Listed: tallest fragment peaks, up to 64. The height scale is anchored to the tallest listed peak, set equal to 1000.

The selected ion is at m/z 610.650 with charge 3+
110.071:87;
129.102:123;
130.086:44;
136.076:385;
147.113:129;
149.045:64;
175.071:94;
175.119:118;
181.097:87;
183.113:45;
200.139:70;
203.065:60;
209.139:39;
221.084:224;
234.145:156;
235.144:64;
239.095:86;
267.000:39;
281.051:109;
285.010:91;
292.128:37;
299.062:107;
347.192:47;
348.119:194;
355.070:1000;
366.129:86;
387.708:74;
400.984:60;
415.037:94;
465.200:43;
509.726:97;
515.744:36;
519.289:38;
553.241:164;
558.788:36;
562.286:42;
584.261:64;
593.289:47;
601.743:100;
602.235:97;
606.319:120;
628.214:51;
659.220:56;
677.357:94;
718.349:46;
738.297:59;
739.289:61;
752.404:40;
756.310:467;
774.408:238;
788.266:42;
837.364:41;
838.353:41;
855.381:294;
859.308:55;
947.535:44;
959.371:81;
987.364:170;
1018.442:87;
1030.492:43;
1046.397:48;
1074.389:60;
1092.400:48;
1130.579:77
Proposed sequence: QVDQTKPSTAPASGSSLR
Probability correct: 0.90
Molecular formula: C75H128N24O29; Theoretical neutral mass: 1828.9279 Da; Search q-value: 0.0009; From protein: Mucin 4, cell surface associated (MUC4, A0A3Q1MTB5); Neutral mass: 1828.928 Da
Identified fragments:
y1 175.119
y5 519.289
y6 606.319
y7 677.357
y8 774.408
y8^2+ 387.708
y12 1130.579
a2 200.139

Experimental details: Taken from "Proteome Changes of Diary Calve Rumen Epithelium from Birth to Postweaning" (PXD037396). Organism of origin: Bos taurus. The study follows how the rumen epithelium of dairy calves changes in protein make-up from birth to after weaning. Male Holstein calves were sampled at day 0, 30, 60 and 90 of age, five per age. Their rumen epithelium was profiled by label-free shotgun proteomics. Experimental condition: strain: Holstein; material: rumen epithelium. Peptides were generated by digestion with trypsin. Fragmentation was carried out by HCD, with Q Exactive HF as the instrument.